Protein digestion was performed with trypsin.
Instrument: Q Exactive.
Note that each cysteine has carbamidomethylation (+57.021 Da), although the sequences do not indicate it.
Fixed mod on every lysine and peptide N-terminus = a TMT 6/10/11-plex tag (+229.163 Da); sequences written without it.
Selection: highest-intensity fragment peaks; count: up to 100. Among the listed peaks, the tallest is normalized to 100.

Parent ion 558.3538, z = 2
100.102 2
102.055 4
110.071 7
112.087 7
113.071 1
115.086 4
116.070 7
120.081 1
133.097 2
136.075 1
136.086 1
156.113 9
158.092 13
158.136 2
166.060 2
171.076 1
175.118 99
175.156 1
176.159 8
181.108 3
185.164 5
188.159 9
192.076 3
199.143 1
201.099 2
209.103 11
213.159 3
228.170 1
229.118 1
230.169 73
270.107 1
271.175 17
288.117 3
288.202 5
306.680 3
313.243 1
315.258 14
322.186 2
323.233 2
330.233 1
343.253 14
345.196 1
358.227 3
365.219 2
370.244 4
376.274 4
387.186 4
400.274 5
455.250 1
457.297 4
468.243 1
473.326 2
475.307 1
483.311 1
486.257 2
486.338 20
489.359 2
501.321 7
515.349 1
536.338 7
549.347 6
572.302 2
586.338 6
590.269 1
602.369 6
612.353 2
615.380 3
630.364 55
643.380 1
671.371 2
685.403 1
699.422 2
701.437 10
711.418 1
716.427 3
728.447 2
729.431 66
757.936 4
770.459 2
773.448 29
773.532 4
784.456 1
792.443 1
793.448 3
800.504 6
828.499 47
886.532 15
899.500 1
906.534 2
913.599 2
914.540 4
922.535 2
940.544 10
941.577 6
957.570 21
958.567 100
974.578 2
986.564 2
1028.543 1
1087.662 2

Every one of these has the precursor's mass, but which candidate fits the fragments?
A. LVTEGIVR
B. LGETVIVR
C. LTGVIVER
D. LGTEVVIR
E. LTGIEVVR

Pick D, LGTEVVIR. In terms of matched b and y ions, the counts are 5 for A, 9 for B, 6 for C, 13 for D and 6 for E.

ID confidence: very strong
Ions assigned: 175.118 -> y1 | 230.169 -> intact tag | 729.431 -> b5 | 630.364 -> b4 | 828.499 -> b6 | 773.448 -> y7 | 486.338 -> y4 | 271.175 -> y2-NH3 | 343.253 -> b1 | 315.258 -> a1 | 158.092 -> y1-NH3 | 701.437 -> a5 | 112.087 -> immonium R-NH3 | 501.321 -> b3 | 602.369 -> a4 | 941.577 -> b7 | 549.347 -> precursor-H2O++ | 800.504 -> a6 | 185.164 -> VI-CO internal | 288.202 -> y2 | 400.274 -> b2 | 370.244 -> y3-NH3 | 387.186 -> GTEV internal | 102.055 -> immonium E | 716.427 -> y6 | 213.159 -> VI internal | 615.380 -> y5 | 288.117 -> GTE internal | 473.326 -> a3 | 612.353 -> b4-H2O | 199.143 -> VV internal | 483.311 -> b3-H2O | 229.118 -> EV internal | 270.107 -> GTE-H2O internal | 711.418 -> b5-H2O